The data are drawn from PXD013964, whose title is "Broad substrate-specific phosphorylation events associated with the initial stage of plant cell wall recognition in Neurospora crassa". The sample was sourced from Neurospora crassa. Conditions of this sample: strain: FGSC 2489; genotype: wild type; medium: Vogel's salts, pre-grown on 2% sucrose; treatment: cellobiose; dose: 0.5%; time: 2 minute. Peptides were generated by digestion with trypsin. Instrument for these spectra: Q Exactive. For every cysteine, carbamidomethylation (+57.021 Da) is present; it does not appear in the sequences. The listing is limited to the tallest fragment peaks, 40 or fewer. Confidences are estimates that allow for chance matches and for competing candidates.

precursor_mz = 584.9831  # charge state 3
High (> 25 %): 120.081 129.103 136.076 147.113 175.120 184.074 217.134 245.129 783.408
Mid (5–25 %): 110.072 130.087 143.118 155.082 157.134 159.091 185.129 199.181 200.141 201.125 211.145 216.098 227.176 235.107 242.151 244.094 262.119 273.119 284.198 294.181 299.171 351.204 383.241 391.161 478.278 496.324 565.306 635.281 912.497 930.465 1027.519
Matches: {"SQGILAGVPFFNEVFK": 0.90}
Modified residues: none
Calculated mass: 1751.9247 Da
Precursor mass error: +1.6 ppm
Matched intensity: 42%
Bond coverage: 7 of 15
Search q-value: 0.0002
Order not fixed by the main ion series: S1-Q2, I4-V8, F11-V14
Annotation: 120.081 is imm(F), 129.103 is y(1)-18, 783.408 is y(6), 147.113 is y(1), 930.465 is y(7), 294.181 is y(2), 130.087 is y(1)-17, 216.098 is b(2), 391.161 is internal FNE, 1027.519 is y(8), 635.281 is internal PFFNE, 273.119 is b(3), 242.151 is internal LAG, 299.171 is internal QGI, 284.198 is internal GIL